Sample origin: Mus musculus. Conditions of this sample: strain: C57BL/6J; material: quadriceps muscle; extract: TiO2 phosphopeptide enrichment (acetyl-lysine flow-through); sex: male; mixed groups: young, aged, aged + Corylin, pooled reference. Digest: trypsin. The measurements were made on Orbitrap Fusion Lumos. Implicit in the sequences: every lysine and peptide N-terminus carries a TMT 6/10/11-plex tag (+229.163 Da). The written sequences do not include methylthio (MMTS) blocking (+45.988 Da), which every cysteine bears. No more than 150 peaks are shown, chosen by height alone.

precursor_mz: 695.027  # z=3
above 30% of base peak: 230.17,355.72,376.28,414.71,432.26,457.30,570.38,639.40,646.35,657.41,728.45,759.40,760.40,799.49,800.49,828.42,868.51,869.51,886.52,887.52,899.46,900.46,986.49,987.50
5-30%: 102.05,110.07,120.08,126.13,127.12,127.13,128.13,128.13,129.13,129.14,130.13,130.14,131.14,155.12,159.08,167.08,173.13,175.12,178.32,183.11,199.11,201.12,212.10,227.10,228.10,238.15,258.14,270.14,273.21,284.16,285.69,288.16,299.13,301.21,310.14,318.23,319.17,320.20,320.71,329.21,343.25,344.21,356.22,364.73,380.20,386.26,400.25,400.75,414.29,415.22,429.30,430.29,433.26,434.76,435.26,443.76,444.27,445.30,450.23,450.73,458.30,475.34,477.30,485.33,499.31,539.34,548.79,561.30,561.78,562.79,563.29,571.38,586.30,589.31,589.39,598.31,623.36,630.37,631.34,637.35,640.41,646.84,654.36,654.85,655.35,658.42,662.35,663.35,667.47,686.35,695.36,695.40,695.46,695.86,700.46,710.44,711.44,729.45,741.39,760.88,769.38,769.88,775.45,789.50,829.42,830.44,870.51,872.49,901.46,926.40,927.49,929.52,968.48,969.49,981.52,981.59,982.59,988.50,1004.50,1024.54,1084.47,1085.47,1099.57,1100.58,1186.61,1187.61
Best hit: NIISAASLSAS[+79.9663]PTELGSR
Match probability: 0.99
Modified residues: phosphorylation on S11
Formula: C82[13C]4H149N23[15N]O33P
Monoisotopic mass: 2082.0561 Da
Explained intensity: 65%
Cleavages seen: 15 of 17
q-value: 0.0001
From protein: Protein PRRC2B (Prrc2b, Q7TPM1)
Location: 216-233
Species: Mus musculus
Observed mass: 2082.059 Da
Marked peaks: 102.05 imm(E), 126.13 reporter ion, 127.12 reporter ion, 127.13 reporter ion, 128.13 reporter ion, 128.13 reporter ion, 129.13 reporter ion, 129.14 reporter ion, 130.13 reporter ion, 130.14 reporter ion, 131.14 reporter ion, 159.08 internal SA, 173.13 internal IS-28, 175.12 y1, 183.11 internal IS-18, 199.11 internal PT, 201.12 internal IS, 230.17 intact tag, 258.14 internal LGS, 270.14 internal SLS-18, 288.16 internal SLS, 319.17 y3, 344.21 b1, 380.20 y7^2+, 414.71 y8-98^2+, 415.22 y8-98^2+ isotope, 429.30 a2, 432.26 y4, 433.26 y4 isotope, 450.23 y9-98^2+, 450.73 y9-98^2+ isotope, 457.30 b2, 458.30 b2 isotope, 561.30 y5, 570.38 b3, 571.38 b3 isotope, 639.40 b4-18, 640.41 b4-18 isotope, 657.41 b4, 658.42 b4 isotope, 662.35 y6, 663.35 y6 isotope, 700.46 a5, 710.44 b5-18, 711.44 b5-18 isotope, 728.45 b5, 729.45 b5 isotope, 741.39 y7-18, 759.40 y7, 760.40 y7 isotope, 799.49 b6, 800.49 b6 isotope, 828.42 y8-98, 829.42 y8-98 isotope, 868.51 b7-18, 869.51 b7-18 isotope, 870.51 b7-18 2nd isotope, 886.52 b7, 887.52 b7 isotope, 899.46 y9-98, 900.46 y9-98 isotope, 901.46 y9-98 2nd isotope, 926.40 y8, 981.59 b8-18, 982.59 b8-18 isotope, 986.49 y10-98, 987.50 y10-98 isotope, 988.50 y10-98 2nd isotope, 1084.47 y10, 1085.47 y10 isotope, 1099.57 y11-98, 1100.58 y11-98 isotope, 1186.61 y12-98, 1187.61 y12-98 isotope